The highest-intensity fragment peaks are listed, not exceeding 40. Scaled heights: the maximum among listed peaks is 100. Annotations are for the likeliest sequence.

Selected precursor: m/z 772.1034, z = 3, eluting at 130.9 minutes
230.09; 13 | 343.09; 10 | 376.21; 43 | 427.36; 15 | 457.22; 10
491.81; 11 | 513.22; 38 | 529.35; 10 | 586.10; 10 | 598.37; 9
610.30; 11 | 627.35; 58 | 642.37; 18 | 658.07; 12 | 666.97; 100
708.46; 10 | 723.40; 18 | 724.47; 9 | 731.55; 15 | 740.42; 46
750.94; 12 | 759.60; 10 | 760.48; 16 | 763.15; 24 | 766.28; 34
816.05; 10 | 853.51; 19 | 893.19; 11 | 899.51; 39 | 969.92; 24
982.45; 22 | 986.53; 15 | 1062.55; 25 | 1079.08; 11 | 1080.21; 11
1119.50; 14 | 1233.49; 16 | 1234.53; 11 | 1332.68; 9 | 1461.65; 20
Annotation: y1 = 376.21, y2 = 513.22, y3 = 627.35, y4 = 740.42, y5 = 853.51, y5^2 = 427.36, y6 = 982.45, y6^2 = 491.81, y8^2 = 598.37, y10^2 = 708.46, y14^2 = 986.53, b1 = 343.09, b2 = 529.35, b3 = 642.37, b5 = 899.51, b6 = 1062.55, b7 = 1119.50, b8 = 1233.49, b9 = 1332.68, b9^2 = 666.97, b10 = 1461.65, b10^2 = 731.55, b14^2 = 969.92, y3-NH3 = 610.30, y4-NH3 = 723.40, y14^3 or b9-H2O^2 = 658.07, p-H2O^3 = 766.28, y4-NH3 13C = 724.47, b8 13C = 1234.53
Rank 1: (tmt)-LWIEQYGNVEIINHK(tmt)
Confidence in the match: 99%
Formula: C102[13C]8H170N24[15N]2O28; Bonds covered: 13 of 14; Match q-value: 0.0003; Protein: Oxysterol-binding protein-related protein 1 (OSBPL1A, Q9BXW6); Position in protein: 720-734; Residues whose order the peaks leave open: E4-Q5

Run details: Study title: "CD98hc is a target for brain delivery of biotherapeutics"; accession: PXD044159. Origin (species): Homo sapiens. The digest was prepared with trypsin. Fragment spectra were generated by CID and measured on Orbitrap Fusion. Fragments were measured at unit resolution, so match them within 0.5 m/z.